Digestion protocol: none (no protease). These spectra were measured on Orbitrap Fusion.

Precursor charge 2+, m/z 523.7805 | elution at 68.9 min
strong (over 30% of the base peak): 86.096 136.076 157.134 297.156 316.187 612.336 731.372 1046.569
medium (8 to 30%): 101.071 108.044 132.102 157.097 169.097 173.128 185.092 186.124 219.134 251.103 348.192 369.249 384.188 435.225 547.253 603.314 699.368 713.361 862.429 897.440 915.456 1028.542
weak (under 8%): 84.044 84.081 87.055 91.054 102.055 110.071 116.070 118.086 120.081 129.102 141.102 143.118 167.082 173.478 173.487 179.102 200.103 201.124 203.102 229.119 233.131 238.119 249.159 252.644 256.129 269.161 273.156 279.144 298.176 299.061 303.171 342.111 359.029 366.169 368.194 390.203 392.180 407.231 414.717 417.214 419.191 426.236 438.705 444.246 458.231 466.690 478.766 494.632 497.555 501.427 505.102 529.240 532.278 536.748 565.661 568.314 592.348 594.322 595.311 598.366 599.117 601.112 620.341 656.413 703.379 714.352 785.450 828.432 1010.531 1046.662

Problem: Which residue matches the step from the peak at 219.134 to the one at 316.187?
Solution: gap=97.053; residue=proline (P); residue mass=97.053

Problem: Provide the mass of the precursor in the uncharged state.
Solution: The expression (m/z − 1.00728) × 2 evaluates to 1045.546 Da.

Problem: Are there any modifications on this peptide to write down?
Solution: The answer is no.

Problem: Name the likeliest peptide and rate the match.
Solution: ALYSPAQPSL, probability 0.99

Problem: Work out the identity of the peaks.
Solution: 316.19 [y3]; 731.37 [b7]; 86.10 [imm(L/I)]; 136.08 [imm(Y)]; 297.16 [int PAQ]; 612.34 [y6]; 157.13 [a2]; 435.23 [b4]; 862.43 [y8]; 699.37 [y7]; 185.09 [int SP]; 219.13 [y2]; 101.07 [imm(Q)]; 132.10 [y1]; 915.46 [b9]; 157.10 [int SP-CO]; 713.36 [b7-H2O]; 169.10 [int PA]; 348.19 [b3]; 384.19 [int SPAQ]; 603.31 [b6]; 897.44 [b9-H2O]; 251.10 [int YS]; 714.35 [b7-NH3]; 84.04 [imm(Q-NH3)]; 141.10 [int PA-CO]; 201.12 [y2-H2O]; 594.32 [y6-H2O]; 444.25 [y4]; 256.13 [int SPA]; 298.18 [y3-H2O]; 426.24 [y4-H2O]; 238.12 [int SPA-H2O]; 417.21 [b4-H2O]; 703.38 [a7]; 419.19 [int YSPA]; 828.43 [b8]; 200.10 [int AQ]; 532.28 [b5]; 167.08 [int SP-H2O]; 595.31 [y6-NH3]; 407.23 [a4]